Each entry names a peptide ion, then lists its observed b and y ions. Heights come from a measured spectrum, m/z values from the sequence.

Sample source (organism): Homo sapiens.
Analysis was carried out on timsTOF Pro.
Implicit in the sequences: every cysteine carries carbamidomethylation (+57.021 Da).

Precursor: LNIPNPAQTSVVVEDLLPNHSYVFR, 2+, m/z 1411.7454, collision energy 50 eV
552.3140 100 b5
671.3511 58 y5
848.4625 91 b8
949.5101 74 b9
1019.5057 21 y8
1132.5898 23 y9

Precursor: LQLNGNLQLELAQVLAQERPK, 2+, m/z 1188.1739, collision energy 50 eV
242.1499 64 b2
355.2340 34 b3
400.2667 44 y3
469.2769 97 b4
529.3093 80 y4
640.3413 49 b6
728.4050 39 y6
753.4254 75 b7
841.4890 73 y7
881.4839 100 b8
994.5680 37 b9
1068.6160 73 y9
1123.6106 19 b10
1252.7372 17 y11
1381.7798 76 y12

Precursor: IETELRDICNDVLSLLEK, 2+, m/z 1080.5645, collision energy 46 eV
243.1339 100 b2
344.1816 76 b3
389.2395 52 y3
502.3235 41 y4
586.3083 54 b5
589.3555 34 y5
742.4094 30 b6
801.5081 98 y7
1359.6208 50 b11

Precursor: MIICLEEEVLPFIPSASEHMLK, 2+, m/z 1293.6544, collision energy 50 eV
358.2159 34 b3
518.2465 33 b4
528.2963 100 y4
631.3306 15 b5
760.3732 40 b6
815.4080 33 y7
889.4158 49 b7
902.4400 78 y8
999.4928 15 y9
1018.4584 15 b8
1117.5269 33 b9
1230.6108 32 b10
1356.6980 15 y12
1469.7821 59 y13
1587.8162 74 b13

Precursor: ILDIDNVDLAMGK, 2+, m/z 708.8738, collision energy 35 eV
227.1754 64 b2
335.1747 75 y3
342.2024 100 b3
406.2119 50 y4
455.2864 11 b4
519.2960 30 y5
570.3134 10 b5
634.3229 40 y6
733.3913 41 y7
783.4247 15 b7
847.4342 61 y8
898.4517 25 b8
962.4612 58 y9
1075.5452 56 y10
1190.5721 77 y11
1303.6562 21 y12